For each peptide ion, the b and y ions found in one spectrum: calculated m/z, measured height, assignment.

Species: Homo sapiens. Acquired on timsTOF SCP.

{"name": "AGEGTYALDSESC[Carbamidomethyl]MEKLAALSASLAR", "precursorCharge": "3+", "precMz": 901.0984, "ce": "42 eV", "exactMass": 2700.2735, "mass": [258.11, 315.13, 416.18, 517.31, 604.34, 650.28, 680.88, 788.46, 859.50, 1026.51, 1062.03], "h": [76, 71, 58, 90, 82, 85, 100, 81, 73, 79, 85], "assignment": ["b3", "b4", "b5", "y5", "y6", "b7", "y13^2", "y8", "y9", "y19^2", "y20^2"]}

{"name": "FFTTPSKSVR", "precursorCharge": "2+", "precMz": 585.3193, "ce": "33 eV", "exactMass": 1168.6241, "mass": [274.19, 295.14, 396.19, 489.31, 576.35, 673.40, 774.45, 875.49], "h": [42, 61, 100, 27, 60, 99, 80, 90], "assignment": ["y2", "b2", "b3", "y4", "y5", "y6", "y7", "y8"]}

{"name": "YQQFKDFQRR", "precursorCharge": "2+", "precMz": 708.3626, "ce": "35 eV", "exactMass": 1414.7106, "mass": [292.13, 331.22, 420.19, 567.26, 606.35, 721.37, 810.38, 957.45, 996.54], "h": [100, 39, 65, 62, 84, 38, 8, 68, 53], "assignment": ["b2", "y2", "b3", "b4", "y4", "y5", "b6", "b7", "y7"]}

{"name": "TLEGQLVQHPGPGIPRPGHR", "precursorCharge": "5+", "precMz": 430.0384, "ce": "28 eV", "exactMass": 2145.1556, "mass": [215.14, 360.21, 401.20, 466.25, 522.30, 570.82, 639.35, 642.35, 703.38, 719.41, 752.92, 869.47, 873.49], "h": [53, 100, 55, 20, 40, 78, 39, 22, 38, 27, 25, 32, 37], "assignment": ["b2", "y6^2", "b4", "y4", "y10^2", "y11^2", "y12^2", "b6", "y13^2", "y6", "y14^2", "b8", "y16^2"]}

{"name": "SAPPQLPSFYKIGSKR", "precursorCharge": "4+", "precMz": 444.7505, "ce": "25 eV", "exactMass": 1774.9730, "mass": [344.73, 426.26, 447.27, 481.24, 499.79, 543.31, 560.35, 591.84, 594.32, 688.45, 712.41, 851.51], "h": [100, 64, 40, 50, 37, 34, 7, 21, 30, 42, 26, 15], "assignment": ["y6^2", "y7^2", "y4", "b5", "y8^2", "y9^2", "y5", "y10^2", "b6", "y6", "y12^2", "y7"]}